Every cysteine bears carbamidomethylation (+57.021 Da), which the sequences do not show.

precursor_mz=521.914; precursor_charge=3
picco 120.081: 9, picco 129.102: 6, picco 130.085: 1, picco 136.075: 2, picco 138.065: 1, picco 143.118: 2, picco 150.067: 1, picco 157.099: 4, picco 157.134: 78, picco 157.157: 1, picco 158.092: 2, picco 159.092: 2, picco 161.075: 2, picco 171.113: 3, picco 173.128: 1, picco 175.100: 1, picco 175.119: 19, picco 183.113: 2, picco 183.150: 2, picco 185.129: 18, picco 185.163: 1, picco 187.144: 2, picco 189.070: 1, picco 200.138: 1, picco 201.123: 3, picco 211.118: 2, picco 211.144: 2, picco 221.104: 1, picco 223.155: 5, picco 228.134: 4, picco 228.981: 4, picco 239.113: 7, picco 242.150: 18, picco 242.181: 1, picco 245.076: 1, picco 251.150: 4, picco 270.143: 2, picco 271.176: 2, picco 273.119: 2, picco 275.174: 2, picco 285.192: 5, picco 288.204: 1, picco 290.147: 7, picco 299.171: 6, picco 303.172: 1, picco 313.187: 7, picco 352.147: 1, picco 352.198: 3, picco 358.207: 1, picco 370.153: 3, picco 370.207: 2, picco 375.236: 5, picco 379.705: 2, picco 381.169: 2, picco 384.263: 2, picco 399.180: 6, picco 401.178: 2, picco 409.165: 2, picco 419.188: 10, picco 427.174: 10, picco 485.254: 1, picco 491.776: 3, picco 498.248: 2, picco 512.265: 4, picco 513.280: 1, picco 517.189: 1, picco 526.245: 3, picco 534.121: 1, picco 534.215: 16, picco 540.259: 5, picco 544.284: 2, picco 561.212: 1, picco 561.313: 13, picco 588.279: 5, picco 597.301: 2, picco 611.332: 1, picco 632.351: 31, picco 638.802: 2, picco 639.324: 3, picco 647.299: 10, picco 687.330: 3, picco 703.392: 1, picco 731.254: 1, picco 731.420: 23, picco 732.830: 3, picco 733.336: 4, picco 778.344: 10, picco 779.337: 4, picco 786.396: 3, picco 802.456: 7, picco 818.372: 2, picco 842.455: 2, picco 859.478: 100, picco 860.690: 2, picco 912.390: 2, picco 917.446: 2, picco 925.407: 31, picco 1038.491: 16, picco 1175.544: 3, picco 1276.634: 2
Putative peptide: VGMTHIFMIDEDR (prob. 0.99)
Molecular formula: C67H106N18O21S2
Order not shown by the fragments: none
Annotated peaks:
  175.119 y1+
  290.147 y2+
  419.188 y3+
  534.215 y4+
  647.299 y5+
  778.344 y6+
  925.407 y7+
  1038.491 y8+
  1175.544 y9+
  588.279 y9++
  638.802 y10++
  732.830 y12++
  157.099 b2+
  526.245 b5+
  639.324 b6+
  786.396 b7+
  158.092 y1-NH3+
  273.119 y2-NH3+
  401.178 y3-H2O+
  517.189 y4-NH3+
  129.102 a2+
  498.248 a5+
  611.332 a6+
  352.198 internal THI
  370.153 internal MTH
  427.174 internal GMTH
  120.081 imm F
  733.336 y12++ isotope

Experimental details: Sample details: organism: Metallosphaera javensis and Candidatus Micrarchaeota ARM-1; material: whole cells; treatment: co-culture with symbiont ARM-1. Protein cleavage by trypsin. The peptide ions were fragmented by HCD; the mass spectrometer was Orbitrap Exploris 480.